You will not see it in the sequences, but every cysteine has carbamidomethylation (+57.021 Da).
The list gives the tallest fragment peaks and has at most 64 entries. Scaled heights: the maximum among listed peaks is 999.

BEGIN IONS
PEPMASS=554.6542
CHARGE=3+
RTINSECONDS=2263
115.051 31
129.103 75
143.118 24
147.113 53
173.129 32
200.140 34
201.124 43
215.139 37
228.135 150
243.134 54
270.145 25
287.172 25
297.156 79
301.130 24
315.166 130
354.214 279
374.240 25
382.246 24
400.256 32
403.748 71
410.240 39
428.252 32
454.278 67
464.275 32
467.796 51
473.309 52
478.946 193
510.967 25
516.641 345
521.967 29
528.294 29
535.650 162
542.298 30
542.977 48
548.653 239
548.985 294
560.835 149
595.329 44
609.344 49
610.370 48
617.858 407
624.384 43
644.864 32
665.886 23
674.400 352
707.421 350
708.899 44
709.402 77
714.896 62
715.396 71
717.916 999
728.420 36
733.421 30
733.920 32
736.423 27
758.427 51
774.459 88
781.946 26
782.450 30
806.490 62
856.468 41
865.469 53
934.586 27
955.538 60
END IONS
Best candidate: GGLSLNWKVPHVQVK
Confidence: very high, 99%
PTMs: none
Theoretical neutral mass: 1660.9413 Da
Bond coverage: 14 of 14
Neutral mass: 1660.941 Da
Stretches of unproven order: none
Assigned peaks: b2 = 115.051; y1-H2O = 129.103; y1 = 147.113; int(LS-CO) = 173.129; a3 = 200.140; int(LS) = 201.124; b3 = 228.135; a4 = 287.172; b4-H2O = 297.156; int(NW) = 301.130; b4 = 315.166; y6++ = 354.214; y3 = 374.240; a5 = 400.256; y7++ = 403.748; b5-H2O = 410.240; b5 = 428.252; y8++ = 467.796; y4 = 473.309; y12+++ = 478.946; y13+++ = 516.641; int(NWKV) = 528.294; y14+++ = 535.650; b6 = 542.298; p-H2O+++ = 548.653; p-NH3+++ = 548.985; y9++ = 560.835; b11++ = 595.329; y10-NH3++ = 609.344; y5 = 610.370; y10++ = 617.858; b12++ = 644.864; y11-NH3++ = 665.886; y11++ = 674.400; y6 = 707.421; b13++ = 708.899; y12-NH3++ = 709.402; y12++ = 717.916; b14++ = 758.427; y13++ = 774.459; y7 = 806.490; b8 = 856.468; y8 = 934.586; b9 = 955.538

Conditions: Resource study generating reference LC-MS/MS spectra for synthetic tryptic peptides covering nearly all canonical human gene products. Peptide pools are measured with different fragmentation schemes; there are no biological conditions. Sample conditions: run type: standard. The fragmentation method was HCD. Sample: chemically synthesised peptides.